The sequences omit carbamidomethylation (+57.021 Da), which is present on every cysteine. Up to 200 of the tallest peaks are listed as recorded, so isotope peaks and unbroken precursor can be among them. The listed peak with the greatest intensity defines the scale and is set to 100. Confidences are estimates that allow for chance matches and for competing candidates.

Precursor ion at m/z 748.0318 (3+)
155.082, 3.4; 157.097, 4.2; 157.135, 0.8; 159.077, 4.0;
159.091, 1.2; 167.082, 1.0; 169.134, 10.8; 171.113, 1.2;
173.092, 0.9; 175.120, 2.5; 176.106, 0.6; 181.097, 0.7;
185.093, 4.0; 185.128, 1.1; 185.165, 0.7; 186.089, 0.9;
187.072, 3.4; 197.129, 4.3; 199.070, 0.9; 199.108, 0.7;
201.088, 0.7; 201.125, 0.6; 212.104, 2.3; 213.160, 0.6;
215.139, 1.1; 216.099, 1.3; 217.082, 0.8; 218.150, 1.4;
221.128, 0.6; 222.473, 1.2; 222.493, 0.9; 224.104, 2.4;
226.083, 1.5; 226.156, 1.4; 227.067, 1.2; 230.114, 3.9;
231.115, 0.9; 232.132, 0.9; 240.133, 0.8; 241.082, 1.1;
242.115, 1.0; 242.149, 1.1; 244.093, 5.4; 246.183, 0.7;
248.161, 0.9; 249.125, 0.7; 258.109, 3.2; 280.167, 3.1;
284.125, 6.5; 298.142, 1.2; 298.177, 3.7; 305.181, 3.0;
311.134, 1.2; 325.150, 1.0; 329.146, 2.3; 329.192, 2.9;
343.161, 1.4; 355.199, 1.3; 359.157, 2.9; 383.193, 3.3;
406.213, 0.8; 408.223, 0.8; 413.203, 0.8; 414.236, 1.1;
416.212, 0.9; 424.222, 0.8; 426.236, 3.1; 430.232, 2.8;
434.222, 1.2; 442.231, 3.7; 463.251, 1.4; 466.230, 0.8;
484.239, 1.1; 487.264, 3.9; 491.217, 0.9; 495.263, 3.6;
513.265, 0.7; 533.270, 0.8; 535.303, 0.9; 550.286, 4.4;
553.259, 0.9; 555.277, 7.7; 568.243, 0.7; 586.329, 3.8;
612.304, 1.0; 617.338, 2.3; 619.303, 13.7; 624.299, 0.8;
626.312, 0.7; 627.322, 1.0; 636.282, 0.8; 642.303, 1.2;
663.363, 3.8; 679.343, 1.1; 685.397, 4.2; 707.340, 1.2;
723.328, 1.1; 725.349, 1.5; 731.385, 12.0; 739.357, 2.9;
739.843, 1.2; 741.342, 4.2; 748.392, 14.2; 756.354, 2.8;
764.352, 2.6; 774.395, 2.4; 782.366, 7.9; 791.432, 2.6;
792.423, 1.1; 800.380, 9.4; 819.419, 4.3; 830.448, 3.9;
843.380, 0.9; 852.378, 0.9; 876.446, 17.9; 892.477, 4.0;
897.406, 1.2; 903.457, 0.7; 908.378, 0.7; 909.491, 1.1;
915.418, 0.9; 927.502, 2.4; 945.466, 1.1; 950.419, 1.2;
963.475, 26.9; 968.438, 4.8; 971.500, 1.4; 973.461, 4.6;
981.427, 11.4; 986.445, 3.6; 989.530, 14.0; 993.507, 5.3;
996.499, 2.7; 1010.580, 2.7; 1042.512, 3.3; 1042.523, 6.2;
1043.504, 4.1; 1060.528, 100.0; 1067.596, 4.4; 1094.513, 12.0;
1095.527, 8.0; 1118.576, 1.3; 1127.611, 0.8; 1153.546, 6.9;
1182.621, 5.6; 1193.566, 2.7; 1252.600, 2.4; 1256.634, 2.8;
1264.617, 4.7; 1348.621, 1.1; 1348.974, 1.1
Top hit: DAPVTQESTGPVPSGSLANESAK
Probability correct: 0.99
Formula: C93H152N26O38; Theoretical neutral mass: 2241.0761 Da; Order taken from the database: D1-A2, S8-G10, P11-V12, S16-L17, A18-N19, A22-K23
Ions assigned: 155.082 = internal-GP, 157.097 = internal-PS-CO, 157.135 = internal-LA-CO, 159.077 = a_2, 167.082 = internal-PS-H2O, 169.134 = internal-PV-CO, 185.093 = internal-PS, 185.128 = internal-LA, 186.089 = internal-AN, 187.072 = b_2, 197.129 = internal-PV, 199.070 = internal-ES-H2O, 201.125 = y_2-NH3, 212.104 = internal-TQ-H2O, 216.099 = internal-NE-CO, 217.082 = internal-ES, 218.150 = y_2, 224.104 = internal-PSG-H2O, 226.083 = internal-NE-H2O, 230.114 = internal-TQ, 231.115 = internal-TQ isotope, 242.115 = internal-PSG, 244.093 = internal-NE, 258.109 = internal-QE, 280.167 = internal-PVT-H2O, 284.125 = b_3, 298.177 = internal-PVT, 305.181 = y_3, 329.146 = internal-PSGS, 343.161 = internal-STGP, 355.199 = a_4, 359.157 = internal-TQE, 383.193 = b_4, 416.212 = y_4-H2O, 426.236 = internal-PVTQ, 434.222 = y_4, 442.231 = internal-PSGSL, 466.230 = b_5-H2O, 484.239 = b_5, 513.265 = internal-PSGSLA, 555.277 = internal-PVTQE, 612.304 = b_6, 619.303 = y_6, 723.328 = b_7-H2O, 741.342 = b_7, 819.419 = y_8, 876.446 = y_9, 945.466 = y_10-H2O, 963.475 = y_10, 968.438 = b_10-H2O, 986.445 = b_10, 1042.512 = y_11-H2O, 1043.504 = y_11-NH3, 1060.528 = y_11, 1256.634 = y_13, 1348.621 = b_14-H2O

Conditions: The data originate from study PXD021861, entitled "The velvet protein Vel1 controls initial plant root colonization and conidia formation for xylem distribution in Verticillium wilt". This one is from Verticillium dahliae JR2. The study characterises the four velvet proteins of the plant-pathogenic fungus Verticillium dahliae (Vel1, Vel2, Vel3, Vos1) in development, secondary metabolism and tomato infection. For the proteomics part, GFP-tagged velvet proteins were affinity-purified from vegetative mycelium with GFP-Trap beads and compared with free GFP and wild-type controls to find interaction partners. Experimental condition: strain: JR2; material: mycelium; medium: potato dextrose medium; time: 72 h growth; extract: GFP-Trap affinity pull-down. Protein cleavage by trypsin. The instrument used was Q Exactive HF. Fragment peaks have been charge-reduced to 1+ wherever their charge could be determined.